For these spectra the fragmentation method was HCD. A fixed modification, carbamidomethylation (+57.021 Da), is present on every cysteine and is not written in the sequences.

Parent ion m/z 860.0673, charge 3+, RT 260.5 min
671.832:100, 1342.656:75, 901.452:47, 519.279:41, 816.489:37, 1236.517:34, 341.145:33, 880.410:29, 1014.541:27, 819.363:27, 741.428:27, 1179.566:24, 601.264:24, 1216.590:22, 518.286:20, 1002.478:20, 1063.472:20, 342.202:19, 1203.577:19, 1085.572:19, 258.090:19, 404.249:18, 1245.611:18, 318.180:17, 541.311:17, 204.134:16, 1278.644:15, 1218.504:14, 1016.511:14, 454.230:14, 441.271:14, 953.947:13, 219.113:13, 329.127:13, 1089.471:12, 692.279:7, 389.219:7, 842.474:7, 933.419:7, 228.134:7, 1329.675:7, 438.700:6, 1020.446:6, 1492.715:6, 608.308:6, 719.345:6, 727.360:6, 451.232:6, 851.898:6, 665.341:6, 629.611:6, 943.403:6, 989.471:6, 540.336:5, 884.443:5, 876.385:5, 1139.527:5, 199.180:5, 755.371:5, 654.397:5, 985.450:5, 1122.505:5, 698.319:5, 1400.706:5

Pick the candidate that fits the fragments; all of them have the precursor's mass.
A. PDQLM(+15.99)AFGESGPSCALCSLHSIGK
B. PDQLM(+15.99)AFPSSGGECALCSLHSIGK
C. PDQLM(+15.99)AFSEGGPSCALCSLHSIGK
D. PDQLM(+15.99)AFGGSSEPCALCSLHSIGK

D, namely PDQLM(+15.99)AFGGSSEPCALCSLHSIGK. Matching the b and y ions to the spectrum gives 19 for A, 17 for B, 17 for C and 24 for D.

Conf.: very high, 99%
Annotated peaks:
ion	m/z
y2 +GK	204.134
y4 +SI	404.249
y5 +H	541.311
y6 +L	654.397
y7 +S	741.428
y8 +C	901.452
y8^2	451.232
y9 +L	1014.541
y10 +A	1085.572
y11 +C	1245.611
y12 +P	1342.656
y12^2	671.832
y16^2	851.898
y17^2 +G	880.410
y18^2 +F	953.947
y19^2 +A	989.471
b3 +PDQ	341.145
b4 +L	454.230
b5 +M(+15.99)	601.264
b7 +AF	819.363
b8 +G	876.385
b9 +G	933.419
b10 +S	1020.446
b12 +SE	1236.517
y8-NH3	884.443
y13-H2O^2	727.360
b7-CH4SO	755.371
b11-H2O	1089.471
b12-H2O	1218.504
internal AF	219.113
internal PC	258.090
internal PCA	329.127